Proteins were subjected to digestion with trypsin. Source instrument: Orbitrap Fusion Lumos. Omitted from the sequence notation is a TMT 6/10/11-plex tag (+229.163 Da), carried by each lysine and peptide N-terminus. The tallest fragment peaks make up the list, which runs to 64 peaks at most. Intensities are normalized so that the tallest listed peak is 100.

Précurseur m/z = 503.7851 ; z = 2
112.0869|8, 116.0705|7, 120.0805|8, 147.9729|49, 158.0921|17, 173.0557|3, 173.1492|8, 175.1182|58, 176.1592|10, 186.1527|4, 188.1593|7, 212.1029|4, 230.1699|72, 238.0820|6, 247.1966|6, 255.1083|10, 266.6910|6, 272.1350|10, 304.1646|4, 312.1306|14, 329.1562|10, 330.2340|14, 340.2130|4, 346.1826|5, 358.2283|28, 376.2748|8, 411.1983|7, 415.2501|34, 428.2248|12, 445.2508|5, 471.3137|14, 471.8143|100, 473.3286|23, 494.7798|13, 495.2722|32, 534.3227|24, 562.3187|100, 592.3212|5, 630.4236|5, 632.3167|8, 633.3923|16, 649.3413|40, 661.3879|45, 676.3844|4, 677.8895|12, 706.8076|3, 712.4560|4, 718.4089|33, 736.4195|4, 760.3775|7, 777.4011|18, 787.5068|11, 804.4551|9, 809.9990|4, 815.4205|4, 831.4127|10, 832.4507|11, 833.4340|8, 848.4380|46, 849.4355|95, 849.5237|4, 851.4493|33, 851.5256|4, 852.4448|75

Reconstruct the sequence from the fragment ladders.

In neutral form, the 2+ precursor at m/z 503.7851 has a mass of 1005.556 Da.

y series, C-terminal residue first, counted from water plus a proton (19.018):
y1 175.1182: +156.1004 = R
y3 346.1826: +171.0644 = possibly G + N (order not shown)
y4 445.2508: +99.0682 = V
y5 592.3212: +147.0704 = F
y6 649.3413: +57.0201 = G
Remaining mass between the last y ion and MH+: 357.22 = Q with the terminal +229.16

We read the b series from the N-terminus, starting from a proton (1.007):
b1 358.2283: +357.2210 = Q with the terminal +229.16
b2 415.2501: +57.0218 = G
b3 562.3187: +147.0686 = F
b4 661.3879: +99.0692 = V
b5 718.4089: +57.0210 = G
b6 832.4507: +114.0418 = N
Between the last b ion and the whole peptide (MH+ - H2O): 156.10 = R

Result: QGFVGNR, 1005.556 Da (calculated).

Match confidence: very strong
Identified fragments: [(175.1182, "y1"), (346.1826, "y3"), (445.2508, "y4"), (592.3212, "y5"), (649.3413, "y6"), (358.2283, "b1"), (415.2501, "b2"), (562.3187, "b3"), (661.3879, "b4"), (718.4089, "b5"), (832.4507, "b6"), (158.0921, "y1-NH3"), (272.1350, "y2-NH3"), (329.1562, "y3-NH3"), (428.2248, "y4-NH3"), (632.3167, "y6-NH3"), (815.4205, "b6-NH3"), (330.2340, "a1"), (534.3227, "a3"), (633.3923, "a4"), (804.4551, "a6"), (494.7798, "parent-H2O++"), (495.2722, "parent-NH3++"), (304.1646, "internal GFV"), (112.0869, "imm. R-NH3"), (120.0805, "imm. F"), (230.1699, "intact tag")]